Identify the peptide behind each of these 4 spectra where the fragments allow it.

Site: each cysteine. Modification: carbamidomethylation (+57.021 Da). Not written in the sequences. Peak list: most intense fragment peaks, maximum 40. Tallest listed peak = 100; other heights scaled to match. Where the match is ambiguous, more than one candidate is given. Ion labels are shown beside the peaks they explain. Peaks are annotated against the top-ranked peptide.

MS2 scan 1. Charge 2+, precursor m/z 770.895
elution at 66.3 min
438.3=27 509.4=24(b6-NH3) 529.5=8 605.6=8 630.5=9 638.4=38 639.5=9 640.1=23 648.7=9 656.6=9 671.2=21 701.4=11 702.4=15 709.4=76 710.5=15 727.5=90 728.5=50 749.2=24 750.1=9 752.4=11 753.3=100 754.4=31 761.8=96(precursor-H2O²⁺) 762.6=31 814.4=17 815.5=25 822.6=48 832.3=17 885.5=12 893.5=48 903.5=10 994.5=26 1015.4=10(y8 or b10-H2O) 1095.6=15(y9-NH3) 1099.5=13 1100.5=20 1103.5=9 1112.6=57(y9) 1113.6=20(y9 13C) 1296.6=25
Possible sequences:
#1 AQTGAPCLSFDIVR(+6.02)	tentative

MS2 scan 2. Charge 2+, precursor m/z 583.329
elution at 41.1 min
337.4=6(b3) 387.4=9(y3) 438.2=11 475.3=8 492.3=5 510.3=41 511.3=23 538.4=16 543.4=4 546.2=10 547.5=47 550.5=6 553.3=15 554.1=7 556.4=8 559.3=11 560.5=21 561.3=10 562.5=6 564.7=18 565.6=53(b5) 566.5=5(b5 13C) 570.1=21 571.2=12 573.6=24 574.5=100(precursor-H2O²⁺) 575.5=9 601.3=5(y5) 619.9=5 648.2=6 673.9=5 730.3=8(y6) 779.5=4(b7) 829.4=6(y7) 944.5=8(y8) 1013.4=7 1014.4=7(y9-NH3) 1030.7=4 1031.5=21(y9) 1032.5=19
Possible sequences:
#1 K(+6.02)SDVETIFSK(+6.02)	confident
Residues the ladder does not order: T6-I7, F8-K10

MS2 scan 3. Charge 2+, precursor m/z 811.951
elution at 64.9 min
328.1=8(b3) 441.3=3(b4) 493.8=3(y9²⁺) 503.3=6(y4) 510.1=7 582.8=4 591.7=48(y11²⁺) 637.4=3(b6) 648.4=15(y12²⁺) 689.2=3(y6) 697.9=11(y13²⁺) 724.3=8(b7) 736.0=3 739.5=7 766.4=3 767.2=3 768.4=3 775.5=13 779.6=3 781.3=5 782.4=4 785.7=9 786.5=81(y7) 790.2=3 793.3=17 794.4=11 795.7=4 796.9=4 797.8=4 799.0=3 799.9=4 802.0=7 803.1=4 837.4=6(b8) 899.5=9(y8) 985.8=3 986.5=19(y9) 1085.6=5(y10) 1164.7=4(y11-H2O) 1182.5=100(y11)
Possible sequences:
#1 VEVLPVSLPGEHGQR(+6.02)	confident
Residues the ladder does not order: V1-E2, G10-E11, H12-R15

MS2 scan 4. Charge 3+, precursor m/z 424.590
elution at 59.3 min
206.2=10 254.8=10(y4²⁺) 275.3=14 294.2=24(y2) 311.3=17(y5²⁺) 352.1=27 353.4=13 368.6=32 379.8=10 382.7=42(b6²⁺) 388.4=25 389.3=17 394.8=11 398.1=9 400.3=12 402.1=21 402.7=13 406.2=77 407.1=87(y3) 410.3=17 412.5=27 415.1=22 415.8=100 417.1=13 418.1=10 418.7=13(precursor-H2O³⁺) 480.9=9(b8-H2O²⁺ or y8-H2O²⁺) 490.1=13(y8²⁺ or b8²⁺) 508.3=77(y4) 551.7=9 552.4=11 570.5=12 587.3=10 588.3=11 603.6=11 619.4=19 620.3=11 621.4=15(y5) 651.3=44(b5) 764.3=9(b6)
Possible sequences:
#1 MR(+6.02)EEVITLIR(+6.02)	confident
Residues the ladder does not order: M1-V5, I9-R10

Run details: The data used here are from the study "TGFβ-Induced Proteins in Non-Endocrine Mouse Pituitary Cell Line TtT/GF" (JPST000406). Derived from Mus musculus. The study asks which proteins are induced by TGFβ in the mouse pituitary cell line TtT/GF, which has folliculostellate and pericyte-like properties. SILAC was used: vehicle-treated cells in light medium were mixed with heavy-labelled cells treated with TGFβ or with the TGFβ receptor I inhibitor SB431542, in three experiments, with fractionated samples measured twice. Proteins were cut into peptides with trypsin. Mass spectrometer: LTQ Orbitrap. Fragments were measured at unit resolution, so match them within 0.5 m/z.